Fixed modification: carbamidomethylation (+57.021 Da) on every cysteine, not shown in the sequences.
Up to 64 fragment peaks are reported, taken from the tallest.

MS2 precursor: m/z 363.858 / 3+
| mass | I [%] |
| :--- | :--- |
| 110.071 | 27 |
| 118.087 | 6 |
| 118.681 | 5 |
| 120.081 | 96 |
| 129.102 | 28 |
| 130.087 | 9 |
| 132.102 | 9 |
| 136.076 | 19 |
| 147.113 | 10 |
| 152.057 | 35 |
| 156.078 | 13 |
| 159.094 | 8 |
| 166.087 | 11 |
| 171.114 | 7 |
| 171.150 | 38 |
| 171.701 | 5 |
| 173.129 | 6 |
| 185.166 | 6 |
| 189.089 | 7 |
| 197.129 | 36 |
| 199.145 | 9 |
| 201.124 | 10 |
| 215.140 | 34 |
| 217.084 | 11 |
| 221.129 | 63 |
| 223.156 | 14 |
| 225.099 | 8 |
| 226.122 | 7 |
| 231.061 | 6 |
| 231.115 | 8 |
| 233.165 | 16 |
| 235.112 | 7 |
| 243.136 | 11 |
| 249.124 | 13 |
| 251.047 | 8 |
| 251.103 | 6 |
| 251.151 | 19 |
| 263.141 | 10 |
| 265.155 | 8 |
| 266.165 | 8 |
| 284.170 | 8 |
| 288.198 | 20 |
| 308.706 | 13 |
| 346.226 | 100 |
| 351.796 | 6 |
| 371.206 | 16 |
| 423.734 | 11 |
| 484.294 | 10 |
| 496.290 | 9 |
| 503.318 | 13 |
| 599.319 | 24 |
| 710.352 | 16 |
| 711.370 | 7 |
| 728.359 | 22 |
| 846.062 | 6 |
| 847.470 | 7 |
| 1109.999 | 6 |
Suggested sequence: TFLEDLSHK - secure, 99%
Modifications: none
Calculated monoisotopic mass: 1088.5502 Da
Explained intensity: 37%
Bonds covered: 7 of 8
Protein: Thimet oligopeptidase isoform X1 (thop1, A0AC58GQ34)
Position in protein: 311-319
Species: Danio rerio
Annotated peaks:
110.071	immonium H
120.081	immonium F
129.102	y1-H2O
130.087	y1-NH3
147.113	y1
221.129	a2
231.115	b2-H2O
249.124	b2
284.170	y2
371.206	y3
484.294	y4
599.319	y5
710.352	y6-H2O
728.359	y6

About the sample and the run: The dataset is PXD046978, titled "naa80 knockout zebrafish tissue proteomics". Sample organism: Danio rerio. Digested with trypsin. Peptides were fragmented with HCD and the spectra were recorded on Orbitrap Exploris 480.